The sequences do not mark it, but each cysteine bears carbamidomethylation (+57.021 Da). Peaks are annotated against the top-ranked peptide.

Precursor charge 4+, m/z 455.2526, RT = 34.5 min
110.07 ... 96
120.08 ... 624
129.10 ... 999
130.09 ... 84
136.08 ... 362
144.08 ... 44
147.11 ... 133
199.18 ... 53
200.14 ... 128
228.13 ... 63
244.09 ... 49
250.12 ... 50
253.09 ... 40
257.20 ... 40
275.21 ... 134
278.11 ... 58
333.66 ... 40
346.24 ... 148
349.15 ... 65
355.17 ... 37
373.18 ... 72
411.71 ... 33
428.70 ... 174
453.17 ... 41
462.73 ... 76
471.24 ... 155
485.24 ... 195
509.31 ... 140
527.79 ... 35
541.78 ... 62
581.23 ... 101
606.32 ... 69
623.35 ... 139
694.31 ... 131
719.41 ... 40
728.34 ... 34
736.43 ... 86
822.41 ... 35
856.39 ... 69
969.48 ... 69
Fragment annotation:
110.07 → immonium H
120.08 → immonium F
129.10 → y(1)-H2O
130.09 → y(1)-NH3
136.08 → immonium Y
147.11 → y(1)
200.14 → KA internal
228.13 → LN internal
244.09 → DQ internal
250.12 → NY-CO internal
253.09 → HD internal
257.20 → y(2)-H2O
275.21 → y(2)
278.11 → NY internal
346.24 → y(3)
349.15 → NYA internal
428.70 → b(7)++
453.17 → AEHD internal
485.24 → b(8)++
509.31 → y(4)
541.78 → b(9)++
606.32 → y(5)-NH3
623.35 → y(5)
719.41 → y(6)-NH3
728.34 → b(6)
736.43 → y(6)
856.39 → b(7)
969.48 → b(8)
Plausible peptides:
* FKAEHDQLLLNYAKK: near certain, 99%
Mods: none
Precursor mass error: -1.2 ppm
Matched intensity: 84%
Organism: Mus musculus
Neutral mass: 1816.981 Da
Residues whose order the peaks leave open: F1-D6

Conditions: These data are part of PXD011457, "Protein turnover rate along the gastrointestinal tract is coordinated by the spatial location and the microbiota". Organism(s): Mus musculus. The study measures protein turnover and expression of intestinal epithelial cell proteins in mice by in vivo stable isotope labelling over time. Five intestinal segments are compared, and germ-free mice are compared with conventionally raised mice. Epithelial cells were lysed in boiling SDS buffer, digested with LysC by FASP and fractionated by SAX into pH fractions. Mucus samples were prepared by FASP with guanidinium chloride. Analysis was by nanoLC-MS/MS on a Q Exactive. Experimental condition: fraction: SAX fraction pH 3. Precursors were fragmented using HCD.